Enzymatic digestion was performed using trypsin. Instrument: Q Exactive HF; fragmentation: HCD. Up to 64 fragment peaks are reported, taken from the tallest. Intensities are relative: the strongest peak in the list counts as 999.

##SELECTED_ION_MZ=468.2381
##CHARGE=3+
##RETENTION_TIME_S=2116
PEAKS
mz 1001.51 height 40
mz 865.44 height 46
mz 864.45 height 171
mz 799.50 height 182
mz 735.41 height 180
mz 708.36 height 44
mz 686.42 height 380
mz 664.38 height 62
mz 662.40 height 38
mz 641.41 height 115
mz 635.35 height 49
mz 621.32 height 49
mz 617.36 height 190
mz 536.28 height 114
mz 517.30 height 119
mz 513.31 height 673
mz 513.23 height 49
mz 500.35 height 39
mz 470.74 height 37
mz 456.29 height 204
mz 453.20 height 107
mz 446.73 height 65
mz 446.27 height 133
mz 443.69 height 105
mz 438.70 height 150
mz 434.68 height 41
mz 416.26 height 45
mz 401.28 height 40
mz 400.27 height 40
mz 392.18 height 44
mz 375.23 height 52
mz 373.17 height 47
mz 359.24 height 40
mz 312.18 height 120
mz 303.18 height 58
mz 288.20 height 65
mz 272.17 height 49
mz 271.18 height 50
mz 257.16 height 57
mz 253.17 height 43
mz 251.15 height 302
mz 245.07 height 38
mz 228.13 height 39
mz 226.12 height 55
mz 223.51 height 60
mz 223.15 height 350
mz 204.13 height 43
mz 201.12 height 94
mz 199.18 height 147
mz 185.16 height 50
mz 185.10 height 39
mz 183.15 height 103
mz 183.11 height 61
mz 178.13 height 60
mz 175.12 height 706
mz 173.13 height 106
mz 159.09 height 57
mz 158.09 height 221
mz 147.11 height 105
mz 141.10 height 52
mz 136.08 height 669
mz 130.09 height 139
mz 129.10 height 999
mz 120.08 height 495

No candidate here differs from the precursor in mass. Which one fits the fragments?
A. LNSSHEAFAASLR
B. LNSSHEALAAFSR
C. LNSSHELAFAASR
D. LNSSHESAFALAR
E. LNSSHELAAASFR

Answer: A

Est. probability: 99%
Ion assignments: 175.12 -> y1 | 288.20 -> y2 | 375.23 -> y3 | 446.27 -> y4 | 517.30 -> y5 | 664.38 -> y6 | 735.41 -> y7 | 864.45 -> y8 | 1001.51 -> y9 | 228.13 -> b2 | 158.09 -> y1-NH3 | 271.18 -> y2-NH3 | 120.08 -> Imm-F | 159.09 -> y1-NH3 13C